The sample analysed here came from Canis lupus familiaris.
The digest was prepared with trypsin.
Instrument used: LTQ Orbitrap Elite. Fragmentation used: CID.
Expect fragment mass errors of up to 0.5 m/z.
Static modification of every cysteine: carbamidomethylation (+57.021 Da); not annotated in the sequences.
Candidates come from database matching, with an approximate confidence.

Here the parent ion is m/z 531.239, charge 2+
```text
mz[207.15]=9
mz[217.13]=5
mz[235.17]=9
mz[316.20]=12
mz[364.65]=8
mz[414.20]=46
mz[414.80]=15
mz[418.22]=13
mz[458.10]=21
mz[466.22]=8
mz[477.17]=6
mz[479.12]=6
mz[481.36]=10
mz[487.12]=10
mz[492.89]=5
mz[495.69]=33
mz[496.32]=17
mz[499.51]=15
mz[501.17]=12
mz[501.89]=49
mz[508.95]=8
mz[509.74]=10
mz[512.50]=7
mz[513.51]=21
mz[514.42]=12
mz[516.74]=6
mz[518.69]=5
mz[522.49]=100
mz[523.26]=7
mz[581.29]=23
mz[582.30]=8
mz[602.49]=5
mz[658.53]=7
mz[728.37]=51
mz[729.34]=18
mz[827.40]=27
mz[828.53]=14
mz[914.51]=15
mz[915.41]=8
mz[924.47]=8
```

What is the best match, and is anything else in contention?
FSVM(ox)YNER - high, 99%

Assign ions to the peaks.
418.22 (y_3), 581.29 (y_4), 728.37 (y_5), 364.65 (y_5++), 827.40 (y_6), 414.20 (y_6++), 914.51 (y_7), 235.17 (b_2), 481.36 (b_4), 217.13 (b_2-H2O), 316.20 (b_3-H2O), 207.15 (a_2), 522.49 (precursor-H2O++), 582.30 (y_4 M+1), 729.34 (y_5 M+1), 828.53 (y_6 M+1), 915.41 (y_7 M+1)

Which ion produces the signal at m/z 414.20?
Peak m/z 414.20 -> y_6++: the last 6 residues (VMYNER), charge 2+.

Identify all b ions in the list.
b2 and b4.